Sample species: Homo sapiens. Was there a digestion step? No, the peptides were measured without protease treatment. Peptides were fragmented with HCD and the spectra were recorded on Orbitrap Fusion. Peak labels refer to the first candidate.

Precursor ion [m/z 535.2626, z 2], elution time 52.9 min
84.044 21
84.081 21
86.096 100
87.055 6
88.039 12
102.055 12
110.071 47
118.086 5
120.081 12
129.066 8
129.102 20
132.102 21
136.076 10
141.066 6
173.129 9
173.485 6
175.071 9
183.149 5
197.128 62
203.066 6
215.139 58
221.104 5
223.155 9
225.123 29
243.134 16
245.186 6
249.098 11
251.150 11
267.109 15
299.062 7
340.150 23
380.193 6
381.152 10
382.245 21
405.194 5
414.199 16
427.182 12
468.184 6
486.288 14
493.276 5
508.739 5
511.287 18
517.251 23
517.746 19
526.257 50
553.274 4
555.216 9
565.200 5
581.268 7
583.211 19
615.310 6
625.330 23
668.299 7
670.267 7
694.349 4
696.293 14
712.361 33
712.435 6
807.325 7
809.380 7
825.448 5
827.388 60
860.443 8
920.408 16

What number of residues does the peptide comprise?
Length: 9 residues.

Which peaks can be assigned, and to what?
y1 (132.10); y2 (245.19); y3 (382.25); y4 (511.29); y5 (625.33); y6 (712.36); y7 (827.39); y7²⁺ (414.20); b2 (243.13); y4-H2O (493.28); y6-H2O (694.35); y7-H2O (809.38); y7-H2O²⁺ (405.19); b2-H2O (225.12); b3-H2O (340.15); b4-H2O (427.18); b6-H2O (670.27); b7-H2O (807.33); b8-H2O (920.41); a1 (102.06); a2 (215.14); precursor-H2O²⁺ (526.26); int. DS-CO (175.07); int. DS (203.07); int. HL-CO (223.16); int. EH-H2O (249.10); int. HL (251.15); int. EH (267.11); int. EHL (380.19); int. NEH (381.15); int. SNEH (468.18); immonium E-H2O (84.04); immonium L/I (86.10); immonium N (87.06); immonium D (88.04); immonium H (110.07)

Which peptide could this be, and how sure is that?
ELDSNEHLL
Chance of being right: 99%